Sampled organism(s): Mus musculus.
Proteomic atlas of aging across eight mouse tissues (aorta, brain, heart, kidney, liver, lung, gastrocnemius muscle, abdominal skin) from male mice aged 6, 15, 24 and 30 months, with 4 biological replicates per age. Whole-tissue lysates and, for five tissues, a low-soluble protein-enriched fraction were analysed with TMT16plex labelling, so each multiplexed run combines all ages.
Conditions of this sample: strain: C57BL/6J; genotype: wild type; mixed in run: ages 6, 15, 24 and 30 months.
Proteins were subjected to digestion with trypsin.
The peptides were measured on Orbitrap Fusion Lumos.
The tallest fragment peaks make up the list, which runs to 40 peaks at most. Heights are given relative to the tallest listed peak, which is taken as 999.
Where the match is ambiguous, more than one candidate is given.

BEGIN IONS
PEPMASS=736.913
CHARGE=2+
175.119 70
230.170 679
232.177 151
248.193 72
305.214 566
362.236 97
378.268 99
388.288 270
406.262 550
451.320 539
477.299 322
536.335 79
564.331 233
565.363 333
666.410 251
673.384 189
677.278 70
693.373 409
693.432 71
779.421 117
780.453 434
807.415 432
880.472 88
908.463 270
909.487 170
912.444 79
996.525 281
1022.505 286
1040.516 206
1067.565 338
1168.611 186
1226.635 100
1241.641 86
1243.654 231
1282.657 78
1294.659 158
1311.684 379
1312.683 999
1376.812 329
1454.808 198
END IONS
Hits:
1. [+304.2071]-TASENTNK[+304.2071], 99%
Modifications: a TMTpro tag on the N-terminus and a TMTpro tag on K8
Calculated monoisotopic mass: 1471.8128 Da
Share of listed intensity explained: 55%
Cleavages seen: 7 of 7
Protein: Uveal autoantigen with coiled-coil domains and ankyrin repeats (Uaca, Q8CGB3)
Residues whose order the peaks leave open: none
Fragment annotation: 305.21 is cleaved tag; 378.27 is a1; 406.26 is b1; 451.32 is y1; 477.30 is b2; 536.34 is a3; 564.33 is b3; 565.36 is y2; 666.41 is y3; 693.37 is b4; 779.42 is a5; 780.45 is y4; 807.42 is b5; 880.47 is a6; 908.46 is b6; 909.49 is y5; 996.53 is y6; 1022.51 is b7; 1067.57 is y7